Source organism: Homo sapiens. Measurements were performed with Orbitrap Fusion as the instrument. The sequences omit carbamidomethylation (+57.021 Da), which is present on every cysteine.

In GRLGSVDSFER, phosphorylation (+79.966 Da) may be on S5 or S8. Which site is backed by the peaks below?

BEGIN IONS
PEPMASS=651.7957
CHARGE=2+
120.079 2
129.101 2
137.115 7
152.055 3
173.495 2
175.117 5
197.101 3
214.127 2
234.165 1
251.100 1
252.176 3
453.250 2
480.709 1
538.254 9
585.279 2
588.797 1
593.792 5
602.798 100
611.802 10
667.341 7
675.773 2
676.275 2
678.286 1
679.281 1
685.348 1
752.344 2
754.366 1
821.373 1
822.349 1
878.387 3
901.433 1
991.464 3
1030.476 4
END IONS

Assigned site S5: GRLGS(+79.97)VDSFER. The assignment to S5 agrees with y4 at 538.254 and y6 at 752.344, while the assignment to S8 does not.

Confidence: almost certain
Annotation:
y1 175.117
y4 538.254
y6 752.344
b2 214.127
y7-98 821.373
y8-98 878.387
y9-98 991.464
b2-17 197.101
b5-98 453.250
b7-98 667.341
b8-98 754.366
b9-98 901.433
b10-98 1030.476
precursor-98(2+) 602.798
imm. F 120.079